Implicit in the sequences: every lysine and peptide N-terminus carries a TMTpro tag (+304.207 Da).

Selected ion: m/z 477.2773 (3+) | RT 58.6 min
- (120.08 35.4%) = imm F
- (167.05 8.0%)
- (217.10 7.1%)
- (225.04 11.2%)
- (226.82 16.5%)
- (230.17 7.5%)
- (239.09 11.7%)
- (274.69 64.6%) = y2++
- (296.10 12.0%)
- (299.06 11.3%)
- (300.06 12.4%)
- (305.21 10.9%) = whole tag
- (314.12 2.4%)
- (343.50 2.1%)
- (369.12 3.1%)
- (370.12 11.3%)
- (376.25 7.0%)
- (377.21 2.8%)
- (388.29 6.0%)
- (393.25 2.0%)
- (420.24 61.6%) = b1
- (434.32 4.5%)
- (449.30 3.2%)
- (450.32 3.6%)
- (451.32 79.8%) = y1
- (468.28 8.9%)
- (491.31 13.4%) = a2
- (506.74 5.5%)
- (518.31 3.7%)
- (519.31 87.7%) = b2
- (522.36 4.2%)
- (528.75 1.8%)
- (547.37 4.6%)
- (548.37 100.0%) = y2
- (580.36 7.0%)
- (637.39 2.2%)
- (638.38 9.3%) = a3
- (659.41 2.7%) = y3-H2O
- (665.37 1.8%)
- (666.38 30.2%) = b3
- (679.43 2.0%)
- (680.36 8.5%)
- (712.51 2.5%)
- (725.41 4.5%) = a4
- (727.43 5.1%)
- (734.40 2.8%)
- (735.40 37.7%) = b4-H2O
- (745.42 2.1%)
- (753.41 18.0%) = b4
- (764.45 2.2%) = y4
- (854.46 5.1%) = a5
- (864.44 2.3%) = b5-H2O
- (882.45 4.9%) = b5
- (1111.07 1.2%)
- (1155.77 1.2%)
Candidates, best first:
  DVFSEPK, probability 99%
PTMs: only the fixed ones; Precursor mass error: -0.6 ppm; Cleavages seen: 6 of 6; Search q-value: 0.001; Protein match: Uncharacterized protein (Bd3702, Q6MH56); Protein positions: 47-53; Observed mass: 1428.810 Da

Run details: The sample derives from Bdellovibrio bacteriovorus HD100. Sample conditions: strain: HD100 and K-12 MG1655; material: cell pellet; genotype: wild type; medium: Ca/HEPES buffer. Digestion enzyme: trypsin. Instrument for these spectra: Orbitrap Fusion Lumos.